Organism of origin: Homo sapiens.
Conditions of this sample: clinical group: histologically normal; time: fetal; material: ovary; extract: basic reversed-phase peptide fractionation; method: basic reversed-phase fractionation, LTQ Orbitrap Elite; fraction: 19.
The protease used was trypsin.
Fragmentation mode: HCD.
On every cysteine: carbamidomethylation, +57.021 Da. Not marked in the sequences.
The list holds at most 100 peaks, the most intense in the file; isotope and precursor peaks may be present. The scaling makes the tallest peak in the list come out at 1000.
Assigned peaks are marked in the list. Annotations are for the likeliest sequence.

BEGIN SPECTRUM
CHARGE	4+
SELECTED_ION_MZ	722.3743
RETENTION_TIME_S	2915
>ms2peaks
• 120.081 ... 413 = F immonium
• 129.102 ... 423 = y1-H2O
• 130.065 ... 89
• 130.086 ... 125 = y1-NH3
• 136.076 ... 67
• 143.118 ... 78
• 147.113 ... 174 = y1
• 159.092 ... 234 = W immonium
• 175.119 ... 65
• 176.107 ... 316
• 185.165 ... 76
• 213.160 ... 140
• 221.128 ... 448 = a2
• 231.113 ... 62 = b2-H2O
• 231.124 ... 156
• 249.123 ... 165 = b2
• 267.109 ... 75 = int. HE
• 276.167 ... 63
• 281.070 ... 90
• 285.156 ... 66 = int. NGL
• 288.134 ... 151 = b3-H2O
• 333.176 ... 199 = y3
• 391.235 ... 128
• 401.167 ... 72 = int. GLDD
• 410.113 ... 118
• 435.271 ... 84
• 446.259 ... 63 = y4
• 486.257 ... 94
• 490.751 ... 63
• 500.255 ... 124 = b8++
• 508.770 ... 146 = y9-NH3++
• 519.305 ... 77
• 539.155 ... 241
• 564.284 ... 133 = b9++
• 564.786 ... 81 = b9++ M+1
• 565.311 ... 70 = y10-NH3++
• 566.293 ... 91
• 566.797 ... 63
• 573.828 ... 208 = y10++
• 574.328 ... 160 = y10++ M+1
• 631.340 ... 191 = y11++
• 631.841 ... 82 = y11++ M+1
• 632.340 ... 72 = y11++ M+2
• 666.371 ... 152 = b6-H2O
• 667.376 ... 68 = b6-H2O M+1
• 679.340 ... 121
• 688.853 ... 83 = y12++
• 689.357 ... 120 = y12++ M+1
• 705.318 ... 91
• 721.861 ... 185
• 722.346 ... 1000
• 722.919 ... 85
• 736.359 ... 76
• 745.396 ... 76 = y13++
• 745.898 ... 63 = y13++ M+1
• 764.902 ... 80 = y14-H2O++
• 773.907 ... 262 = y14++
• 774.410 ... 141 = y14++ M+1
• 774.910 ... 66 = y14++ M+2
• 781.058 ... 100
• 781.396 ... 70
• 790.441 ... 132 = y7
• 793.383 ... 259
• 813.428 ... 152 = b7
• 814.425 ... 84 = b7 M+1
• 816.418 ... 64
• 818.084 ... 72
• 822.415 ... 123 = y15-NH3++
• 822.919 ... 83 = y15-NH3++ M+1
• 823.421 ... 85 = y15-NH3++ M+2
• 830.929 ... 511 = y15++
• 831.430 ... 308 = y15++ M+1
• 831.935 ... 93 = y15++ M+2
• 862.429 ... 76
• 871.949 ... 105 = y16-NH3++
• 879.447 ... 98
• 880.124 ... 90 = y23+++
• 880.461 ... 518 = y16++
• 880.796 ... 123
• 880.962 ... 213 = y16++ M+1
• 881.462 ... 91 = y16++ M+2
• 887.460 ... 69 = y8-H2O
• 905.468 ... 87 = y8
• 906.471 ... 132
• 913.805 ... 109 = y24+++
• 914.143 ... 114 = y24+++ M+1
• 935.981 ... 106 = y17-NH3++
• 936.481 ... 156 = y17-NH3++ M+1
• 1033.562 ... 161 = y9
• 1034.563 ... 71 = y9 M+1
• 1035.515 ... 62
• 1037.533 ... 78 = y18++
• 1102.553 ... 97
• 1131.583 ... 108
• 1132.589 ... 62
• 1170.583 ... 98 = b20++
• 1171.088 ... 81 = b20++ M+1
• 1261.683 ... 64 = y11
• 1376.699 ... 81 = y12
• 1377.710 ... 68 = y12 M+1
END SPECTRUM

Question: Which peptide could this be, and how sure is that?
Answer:
* FTGIKHEWQVNGLDDIKDRSTLGEK | 0.99

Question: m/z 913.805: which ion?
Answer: Assignment for m/z 913.805: y24+++, i.e. the last 24 residues (TGIKHEWQVNGLDDIKDRSTLGEK), charge 3+.

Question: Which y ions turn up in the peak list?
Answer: y1, y3, y4, y7, y8, y9, y10, y11, y12, y13, y14, y15, y16, y18, y23 and y24.